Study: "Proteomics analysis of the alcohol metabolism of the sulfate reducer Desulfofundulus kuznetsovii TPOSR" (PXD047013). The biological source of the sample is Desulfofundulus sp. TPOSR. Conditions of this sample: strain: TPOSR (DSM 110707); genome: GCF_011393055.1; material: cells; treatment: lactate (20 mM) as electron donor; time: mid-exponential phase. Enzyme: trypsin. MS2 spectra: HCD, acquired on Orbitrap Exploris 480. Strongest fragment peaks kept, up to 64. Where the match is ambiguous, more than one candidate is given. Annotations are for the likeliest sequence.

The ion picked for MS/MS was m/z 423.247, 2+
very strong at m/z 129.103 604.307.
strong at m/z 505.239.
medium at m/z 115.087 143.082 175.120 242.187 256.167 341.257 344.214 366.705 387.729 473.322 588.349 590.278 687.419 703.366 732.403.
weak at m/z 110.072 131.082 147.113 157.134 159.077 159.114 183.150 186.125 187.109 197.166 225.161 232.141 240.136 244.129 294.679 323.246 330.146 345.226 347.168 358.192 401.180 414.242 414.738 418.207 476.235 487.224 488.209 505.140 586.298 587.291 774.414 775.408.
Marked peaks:
175.120  y1+
347.168  y3+
418.207  y4+
505.239  y5+
604.307  y6+
732.403  y7+
366.705  y7++
242.187  b2+
341.257  b3+
330.146  y3-NH3+
401.180  y4-NH3+
487.224  y5-H2O+
488.209  y5-NH3+
586.298  y6-H2O+
358.192  y7-NH3++
225.161  b2-NH3+
323.246  b3-H2O+
414.242  prec-H2O++
414.738  prec-NH3++
131.082  int SA-CO
159.077  int SA
159.114  int VS-CO
187.109  int VS
Peptide: LKVSAGDR
Assignment confidence: confident, 99%
PTMs: none
Formula: C35H64N12O12
Backbone bonds with an ion: 6 of 7
Protein: DNA-directed RNA polymerase subunit beta' (rpoC, A0A1M6LZ86)
Position in protein: 965-972
Precursor neutral mass: 844.479 Da
Stretches of unproven order: G6-D7